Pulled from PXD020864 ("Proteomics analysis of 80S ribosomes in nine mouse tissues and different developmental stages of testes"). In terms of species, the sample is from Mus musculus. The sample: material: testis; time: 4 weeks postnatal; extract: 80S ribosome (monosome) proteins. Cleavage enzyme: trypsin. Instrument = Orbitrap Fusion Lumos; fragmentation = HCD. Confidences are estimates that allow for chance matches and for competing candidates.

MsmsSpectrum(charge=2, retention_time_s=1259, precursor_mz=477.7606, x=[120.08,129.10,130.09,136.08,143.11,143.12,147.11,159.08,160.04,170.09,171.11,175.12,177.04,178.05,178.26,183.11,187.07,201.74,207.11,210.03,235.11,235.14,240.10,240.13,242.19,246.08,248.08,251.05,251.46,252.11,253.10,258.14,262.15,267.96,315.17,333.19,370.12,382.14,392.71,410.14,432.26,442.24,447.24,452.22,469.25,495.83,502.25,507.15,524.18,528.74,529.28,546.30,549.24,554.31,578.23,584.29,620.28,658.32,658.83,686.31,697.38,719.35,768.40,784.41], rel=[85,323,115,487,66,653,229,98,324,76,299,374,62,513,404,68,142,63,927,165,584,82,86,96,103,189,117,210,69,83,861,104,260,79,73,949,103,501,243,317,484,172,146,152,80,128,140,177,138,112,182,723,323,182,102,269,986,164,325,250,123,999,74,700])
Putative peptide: AVSLHNWK
Conf.: secure, 99%
PTMs: none
Formula: C44H67N13O11
Precursor mass error: -1.7 ppm
Backbone bonds with an ion: 7 of 7
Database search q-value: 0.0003
From protein: Ly6/PLAUR domain-containing protein 4 (Lypd4, Q8BVP6)
Neutral mass: 953.507 Da
Explained peaks: 129.10 = y1-H2O+, 130.09 = y1-NH3+, 143.12 = a2+, 147.11 = y1+, 171.11 = b2+, 240.13 = b3-H2O+, 258.14 = b3+, 333.19 = y2+, 392.71 = y6++, 442.24 = y7++, 447.24 = y3+, 452.22 = int SLHN, 469.25 = prec-NH3++, 584.29 = y4+, 697.38 = y5+, 784.41 = y6+